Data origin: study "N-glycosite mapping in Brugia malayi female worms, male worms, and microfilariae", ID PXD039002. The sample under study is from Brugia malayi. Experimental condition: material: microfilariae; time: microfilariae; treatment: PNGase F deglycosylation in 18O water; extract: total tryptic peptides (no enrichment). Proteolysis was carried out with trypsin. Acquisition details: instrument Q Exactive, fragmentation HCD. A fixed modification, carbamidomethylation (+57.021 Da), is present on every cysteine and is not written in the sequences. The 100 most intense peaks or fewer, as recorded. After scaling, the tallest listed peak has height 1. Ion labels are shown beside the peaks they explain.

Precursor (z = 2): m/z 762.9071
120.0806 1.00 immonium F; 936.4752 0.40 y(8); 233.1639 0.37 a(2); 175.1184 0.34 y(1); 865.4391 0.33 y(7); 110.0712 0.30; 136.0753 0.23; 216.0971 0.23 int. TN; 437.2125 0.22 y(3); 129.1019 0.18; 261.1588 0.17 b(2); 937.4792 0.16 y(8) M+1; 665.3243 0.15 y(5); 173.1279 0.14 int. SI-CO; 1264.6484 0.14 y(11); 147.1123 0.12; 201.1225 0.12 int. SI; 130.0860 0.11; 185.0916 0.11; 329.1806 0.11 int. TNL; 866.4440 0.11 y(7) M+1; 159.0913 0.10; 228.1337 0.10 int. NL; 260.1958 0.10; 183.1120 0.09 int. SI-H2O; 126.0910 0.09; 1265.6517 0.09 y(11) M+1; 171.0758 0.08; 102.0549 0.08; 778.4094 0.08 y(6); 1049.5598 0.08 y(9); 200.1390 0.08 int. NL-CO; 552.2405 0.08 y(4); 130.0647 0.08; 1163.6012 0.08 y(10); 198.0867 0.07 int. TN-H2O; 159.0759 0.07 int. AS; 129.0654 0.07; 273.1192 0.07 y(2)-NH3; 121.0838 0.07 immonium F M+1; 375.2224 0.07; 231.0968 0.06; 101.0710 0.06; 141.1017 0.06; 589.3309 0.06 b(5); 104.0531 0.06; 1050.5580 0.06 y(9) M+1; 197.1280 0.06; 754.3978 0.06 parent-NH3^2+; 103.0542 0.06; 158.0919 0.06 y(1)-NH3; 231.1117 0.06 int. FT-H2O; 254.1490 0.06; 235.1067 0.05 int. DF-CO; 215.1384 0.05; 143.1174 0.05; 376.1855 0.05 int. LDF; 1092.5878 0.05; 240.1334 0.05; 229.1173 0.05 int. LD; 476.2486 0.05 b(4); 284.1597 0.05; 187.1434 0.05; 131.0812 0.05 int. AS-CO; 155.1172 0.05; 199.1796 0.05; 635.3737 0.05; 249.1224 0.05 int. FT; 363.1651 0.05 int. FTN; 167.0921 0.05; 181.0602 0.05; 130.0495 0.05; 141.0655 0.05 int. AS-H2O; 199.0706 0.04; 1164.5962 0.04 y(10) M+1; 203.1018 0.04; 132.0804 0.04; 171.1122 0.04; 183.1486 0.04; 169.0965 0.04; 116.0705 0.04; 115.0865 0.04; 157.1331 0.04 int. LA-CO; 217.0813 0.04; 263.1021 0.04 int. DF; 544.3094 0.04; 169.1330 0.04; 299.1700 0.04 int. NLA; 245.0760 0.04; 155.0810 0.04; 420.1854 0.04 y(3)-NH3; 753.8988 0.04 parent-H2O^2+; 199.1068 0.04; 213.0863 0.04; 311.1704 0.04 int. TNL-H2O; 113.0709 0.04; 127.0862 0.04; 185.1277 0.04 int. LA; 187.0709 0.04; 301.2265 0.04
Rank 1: IFTNLASILDFDR, 0.99
Modifications: none; Calculated mass: 1523.7984 Da; Mass error: +0.8 ppm; Intensity explained: 63%; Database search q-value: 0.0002; Protein: Bm6793 (bma-txl-1, A0A0H5SRG5); Protein positions: 190-202; Organism: Brugia malayi; Measured neutral mass: 1523.800 Da